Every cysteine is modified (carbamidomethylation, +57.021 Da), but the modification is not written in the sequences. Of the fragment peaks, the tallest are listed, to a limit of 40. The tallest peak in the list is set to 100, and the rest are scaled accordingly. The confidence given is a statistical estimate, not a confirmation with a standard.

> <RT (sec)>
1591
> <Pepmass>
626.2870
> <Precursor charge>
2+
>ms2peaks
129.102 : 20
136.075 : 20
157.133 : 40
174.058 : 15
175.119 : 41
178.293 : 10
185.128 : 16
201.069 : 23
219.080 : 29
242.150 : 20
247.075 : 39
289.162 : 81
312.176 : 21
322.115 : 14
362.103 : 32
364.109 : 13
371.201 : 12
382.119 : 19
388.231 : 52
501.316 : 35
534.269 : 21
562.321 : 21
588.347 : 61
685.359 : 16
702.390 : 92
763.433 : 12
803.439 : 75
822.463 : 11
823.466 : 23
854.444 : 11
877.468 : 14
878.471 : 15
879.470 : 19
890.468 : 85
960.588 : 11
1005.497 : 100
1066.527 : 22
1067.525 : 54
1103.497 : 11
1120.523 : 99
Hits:
- MDDSTNSLVGGR | 99%
Mods: none | Monoisotopic mass: 1250.5561 Da | Precursor error: +2.7 ppm | Bonds covered: 10 of 11 | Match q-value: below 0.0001 | From protein: Starch-binding domain-containing protein 1 (Stbd1, Q8C7E7) | Precursor neutral mass: 1250.559 Da
Fragment annotation:
| m/z | ion |
|---|---|
| 1005.497 | y10 |
| 1120.523 | y11 |
| 702.390 | y7 |
| 890.468 | y9 |
| 289.162 | y3 |
| 803.439 | y8 |
| 588.347 | y6 |
| 388.231 | y4 |
| 175.119 | y1 |
| 247.075 | b2 |
| 501.316 | y5 |
| 362.103 | b3 |
| 219.080 | a2 |
| 685.359 | y7-NH3 |
| 371.201 | y4-NH3 |
| 1103.497 | y11-NH3 |

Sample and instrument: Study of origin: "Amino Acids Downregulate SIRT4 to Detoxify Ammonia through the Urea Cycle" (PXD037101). The sample derives from Mus musculus. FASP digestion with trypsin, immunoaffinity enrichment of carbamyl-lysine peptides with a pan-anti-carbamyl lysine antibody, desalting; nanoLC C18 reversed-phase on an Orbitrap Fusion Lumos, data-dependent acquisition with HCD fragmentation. Conditions of this sample: material: liver; extract: carbamyl-lysine peptide immunoenrichment. The protease here was trypsin. Mass spectrometer: Orbitrap Fusion Lumos. Fragmentation method: HCD.